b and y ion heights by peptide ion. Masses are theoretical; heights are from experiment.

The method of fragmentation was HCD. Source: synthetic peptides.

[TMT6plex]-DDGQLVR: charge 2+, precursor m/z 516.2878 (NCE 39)
175.119 100 y1
274.187 6 y2
345.197 26 b1
387.271 4 y3
460.224 40 b2
517.246 12 b3
572.352 64 y5
645.304 83 b4
687.378 33 y6
758.388 63 b5
857.457 18 b6

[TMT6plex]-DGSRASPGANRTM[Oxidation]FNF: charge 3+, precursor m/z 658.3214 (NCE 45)
166.086 32 y1
280.129 22 y2
323.180 74 b4²⁺
345.197 100 b1
358.698 14 b5²⁺
402.219 71 b2
427.198 5 y3
479.251 64 b8²⁺
489.251 44 b3
514.770 55 b9²⁺
571.791 77 b10²⁺
649.842 3 b11²⁺
700.366 17 b12²⁺
773.883 4 b13²⁺
957.495 4 b8
1142.575 5 b10

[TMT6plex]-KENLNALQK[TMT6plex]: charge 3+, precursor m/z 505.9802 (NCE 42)
244.158 8 b2²⁺
376.276 100 y1
450.261 11 b6²⁺
487.308 86 b2
504.334 99 y2
601.351 95 b3
617.418 39 y3
688.456 11 y4
714.435 16 b4
802.498 7 y5
828.478 11 b5

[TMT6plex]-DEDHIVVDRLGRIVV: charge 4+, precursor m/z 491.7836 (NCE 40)
118.086 4 y1
217.155 3 y2
345.197 18 b1
363.666 28 b4²⁺
406.777 23 y7²⁺
420.208 5 b5²⁺
436.896 2 b9³⁺
459.289 15 y12³⁺
464.290 19 y8²⁺
469.743 1 b6²⁺
474.240 14 b2
513.825 39 y9²⁺
543.361 6 y5
563.359 59 y10²⁺
589.267 100 b3
619.901 32 y11²⁺
656.445 7 y6
688.430 3 y12²⁺
726.326 20 b4

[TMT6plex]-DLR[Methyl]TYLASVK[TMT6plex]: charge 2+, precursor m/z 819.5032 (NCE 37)
345.197 12 b1
376.276 25 y1
458.281 4 b2
475.344 5 y2
562.376 10 y3
590.866 1 y8²⁺
628.398 2 b3
633.413 11 y4
647.408 100 y9²⁺
746.497 5 y5
909.561 4 y6
1010.608 5 y7
1076.630 1 b7
1163.662 2 b8
1262.731 1 b9

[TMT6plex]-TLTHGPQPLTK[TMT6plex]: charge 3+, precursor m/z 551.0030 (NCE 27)
341.708 4 b4²⁺
344.234 12 y4²⁺
370.219 14 b5²⁺
376.276 8 y1
408.263 1 y5²⁺
418.745 4 b6²⁺
456.789 12 y6²⁺
477.323 16 y2
482.774 100 b7²⁺
485.300 23 y7²⁺
531.301 2 b8²⁺
553.830 3 y8²⁺
587.843 9 b9²⁺
590.407 7 y3
638.367 2 b10²⁺
682.409 26 b4
687.460 75 y4
739.430 14 b5
815.519 2 y5
912.572 2 y6
964.541 3 b7
969.593 1 y7

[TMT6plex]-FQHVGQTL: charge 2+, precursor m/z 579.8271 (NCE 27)
132.102 2 y1
233.150 19 y2
361.208 4 y3
371.216 17 b4²⁺
377.239 3 b1
399.727 18 b5²⁺
418.230 4 y4
463.756 100 b6²⁺
514.280 60 b7²⁺
517.298 7 y5
642.356 36 b3
654.357 2 y6
741.424 23 b4
798.446 8 b5
926.505 3 b6

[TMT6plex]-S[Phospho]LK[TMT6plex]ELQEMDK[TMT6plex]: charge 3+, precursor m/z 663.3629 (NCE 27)
376.276 89 y1
397.169 29 b1
434.259 41 b3²⁺
491.303 23 y2
498.780 63 b4²⁺
555.322 83 b5²⁺
619.352 100 b6²⁺
622.343 44 y3
683.873 54 b7²⁺
739.918 11 y8²⁺
749.393 20 b8²⁺
751.386 33 y4
796.460 24 y9²⁺
806.907 37 b9²⁺
867.510 38 b3
879.444 19 y5
992.528 10 y6
1121.571 6 y7